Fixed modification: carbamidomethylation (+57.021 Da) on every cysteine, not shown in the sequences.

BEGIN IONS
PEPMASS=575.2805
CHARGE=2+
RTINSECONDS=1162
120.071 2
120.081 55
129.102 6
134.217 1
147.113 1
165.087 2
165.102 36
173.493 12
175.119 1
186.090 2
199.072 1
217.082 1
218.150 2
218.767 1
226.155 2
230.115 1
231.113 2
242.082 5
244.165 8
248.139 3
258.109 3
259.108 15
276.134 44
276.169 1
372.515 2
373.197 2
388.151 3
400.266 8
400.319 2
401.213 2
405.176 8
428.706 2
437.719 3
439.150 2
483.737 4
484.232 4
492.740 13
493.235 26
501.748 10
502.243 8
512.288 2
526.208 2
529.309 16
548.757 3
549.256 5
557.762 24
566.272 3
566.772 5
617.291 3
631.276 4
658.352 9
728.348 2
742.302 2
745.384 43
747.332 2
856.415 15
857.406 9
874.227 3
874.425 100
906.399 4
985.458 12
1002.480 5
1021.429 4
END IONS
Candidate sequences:
- FQESEERPK, probability 0.99
Mods: none | Molecular formula: C49H76N14O18 | Theoretical neutral mass: 1148.5462 Da | Precursor error: +0.2 ppm | Matched intensity: 75% | Cleavages seen: 8 of 8 | Organism: Mus musculus | Stretches of unproven order: none
Matched peaks: 147.113 (y1); 244.165 (y2); 400.266 (y3); 529.309 (y4); 658.352 (y5); 745.384 (y6); 373.197 (y6^2); 874.425 (y7); 437.719 (y7^2); 1002.480 (y8); 501.748 (y8^2); 276.134 (b2); 405.176 (b3); 906.399 (b7); 129.102 (y1-H2O); 226.155 (y2-H2O); 512.288 (y4-NH3); 856.415 (y7-H2O); 857.406 (y7-NH3); 428.706 (y7-H2O^2); 985.458 (y8-NH3); 492.740 (y8-H2O^2); 493.235 (y8-NH3^2); 259.108 (b2-NH3); 388.151 (b3-NH3); 248.139 (a2); 566.272 (parent-H2O^2); 566.772 (parent-NH3^2); 199.072 (int. ES-H2O); 217.082 (int. ES); 230.115 (int. QE-CO); 258.109 (int. QE); 120.081 (Imm-F)

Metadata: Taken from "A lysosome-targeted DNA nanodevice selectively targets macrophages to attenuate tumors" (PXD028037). Source species: Mus musculus. Cells lysed in 4% sodium deoxycholate, reduced with DTT, alkylated with iodoacetamide, trypsin digested overnight, SDC removed by TFA precipitation, desalted on Oasis HLB µElution plate; LC-MS/MS on Orbitrap Fusion Lumos. Digestion was done with trypsin. Fragmentation was carried out by HCD, with Orbitrap Fusion Lumos as the instrument.